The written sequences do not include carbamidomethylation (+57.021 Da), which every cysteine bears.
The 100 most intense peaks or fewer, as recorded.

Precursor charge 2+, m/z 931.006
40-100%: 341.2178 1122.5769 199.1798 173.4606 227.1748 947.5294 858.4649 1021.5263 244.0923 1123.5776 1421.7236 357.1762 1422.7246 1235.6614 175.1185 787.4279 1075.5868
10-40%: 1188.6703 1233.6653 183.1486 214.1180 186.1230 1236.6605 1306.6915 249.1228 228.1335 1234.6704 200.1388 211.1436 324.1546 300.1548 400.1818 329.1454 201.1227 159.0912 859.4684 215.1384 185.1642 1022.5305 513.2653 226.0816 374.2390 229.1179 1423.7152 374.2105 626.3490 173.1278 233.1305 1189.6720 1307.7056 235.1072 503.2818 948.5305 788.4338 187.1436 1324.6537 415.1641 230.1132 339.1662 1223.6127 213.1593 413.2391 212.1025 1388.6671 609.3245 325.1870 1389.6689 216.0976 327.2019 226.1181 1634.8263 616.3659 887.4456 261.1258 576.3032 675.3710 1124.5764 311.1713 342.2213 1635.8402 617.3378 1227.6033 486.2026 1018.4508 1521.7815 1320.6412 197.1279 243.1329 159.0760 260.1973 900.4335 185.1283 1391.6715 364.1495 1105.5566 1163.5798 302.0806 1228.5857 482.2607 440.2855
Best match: IINVDALTYAGNLENLK (firm, 99%)
Elemental formula: C83H137N21O27
Matched peaks:
| m/z | ion |
|---|---|
| 341.22 | b3 |
| 1122.58 | y10 |
| 199.18 | a2 |
| 227.17 | b2 |
| 858.46 | y8 |
| 1021.53 | y9 |
| 1123.58 | y10 isotope |
| 1421.72 | y13 |
| 357.18 | int. NLE |
| 1422.72 | y13 isotope |
| 1235.66 | y11 |
| 787.43 | y7 |
| 1236.66 | y11 isotope |
| 1306.69 | y12 |
| 300.15 | int. DAL |
| 400.18 | int. NVDA |
| 329.15 | int. NVD |
| 859.47 | y8 isotope |
| 1022.53 | y9 isotope |
| 374.24 | y3 |
| 626.35 | b6 |
| 1307.71 | y12 isotope |
| 503.28 | y4 |
| 788.43 | y7 isotope |
| 339.17 | int. NLE-H2O |
| 609.32 | b6-NH3 |
| 327.20 | int. INV |
| 1634.83 | y15 |
| 616.37 | y5 |
| 1124.58 | y10 2nd isotope |
| 342.22 | b3 isotope |
| 1635.84 | y15 isotope |
| 260.20 | y2 |
| 1105.56 | y10-NH3 |
| 440.29 | b4 |

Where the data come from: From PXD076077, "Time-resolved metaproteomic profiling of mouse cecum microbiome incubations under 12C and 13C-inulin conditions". The digesting enzyme was trypsin. These are HCD spectra acquired on Orbitrap Fusion.